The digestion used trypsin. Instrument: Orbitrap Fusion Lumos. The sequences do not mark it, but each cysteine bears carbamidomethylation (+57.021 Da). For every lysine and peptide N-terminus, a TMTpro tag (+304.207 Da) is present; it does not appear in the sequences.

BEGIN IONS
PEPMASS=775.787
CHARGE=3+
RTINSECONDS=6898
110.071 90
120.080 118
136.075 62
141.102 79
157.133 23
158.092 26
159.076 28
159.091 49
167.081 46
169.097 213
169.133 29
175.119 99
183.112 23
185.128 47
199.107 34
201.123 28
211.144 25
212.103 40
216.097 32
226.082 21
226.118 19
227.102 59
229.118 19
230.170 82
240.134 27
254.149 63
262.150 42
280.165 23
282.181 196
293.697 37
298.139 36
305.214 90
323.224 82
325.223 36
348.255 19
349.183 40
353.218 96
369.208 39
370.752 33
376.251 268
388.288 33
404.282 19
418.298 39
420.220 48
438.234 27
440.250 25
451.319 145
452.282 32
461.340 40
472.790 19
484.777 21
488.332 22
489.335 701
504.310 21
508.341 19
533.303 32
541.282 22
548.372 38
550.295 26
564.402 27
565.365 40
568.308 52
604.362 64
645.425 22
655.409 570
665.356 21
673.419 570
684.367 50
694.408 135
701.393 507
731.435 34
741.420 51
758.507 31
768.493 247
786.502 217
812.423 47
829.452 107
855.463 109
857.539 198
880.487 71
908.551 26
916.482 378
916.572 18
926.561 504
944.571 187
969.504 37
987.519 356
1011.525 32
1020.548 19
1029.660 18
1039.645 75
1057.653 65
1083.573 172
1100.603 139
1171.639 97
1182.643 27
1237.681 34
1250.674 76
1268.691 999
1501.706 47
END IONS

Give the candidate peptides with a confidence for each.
{"ALPSLASLPALASQPALASSR": "near certain, 99%"}

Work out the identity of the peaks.
m/z 175.119: y1 +R
m/z 262.150: y2 +S
m/z 349.183: y3 +S
m/z 420.220: y4 +A
m/z 533.303: y5 +L
m/z 701.393: y7 +PA
m/z 829.452: y8 +Q
m/z 916.482: y9 +S
m/z 987.519: y10 +A
m/z 1100.603: y11 +L
m/z 1171.639: y12 +A
m/z 1268.691: y13 +P
m/z 376.251: b1 +A
m/z 489.335: b2 +L
m/z 673.419: b4 +PS
m/z 786.502: b5 +L
m/z 857.539: b6 +A
m/z 944.571: b7 +S
m/z 1057.653: b8 +L
m/z 158.092: y1-NH3
m/z 684.367: y7-NH3
m/z 812.423: y8-NH3
m/z 969.504: y10-H2O
m/z 1083.573: y11-NH3
m/z 1250.674: y13-H2O
m/z 655.409: b4-H2O
m/z 768.493: b5-H2O
m/z 926.561: b7-H2O
m/z 1039.645: b8-H2O
m/z 348.255: a1
m/z 461.340: a2
m/z 645.425: a4
m/z 758.507: a5
m/z 916.572: a7
m/z 1029.660: a8
m/z 141.102: internal PA-CO
m/z 157.133: internal LA-CO
m/z 159.076: internal AS
m/z 169.097: internal PA
m/z 183.112: internal SL-H2O
m/z 185.128: internal LA
m/z 201.123: internal SL
m/z 211.144: internal LP
m/z 216.097: internal SQ
m/z 226.118: internal QP
m/z 282.181: internal LPA
m/z 353.218: internal PALA
m/z 440.250: internal PALAS
m/z 568.308: internal PALASQ
m/z 305.214: whole tag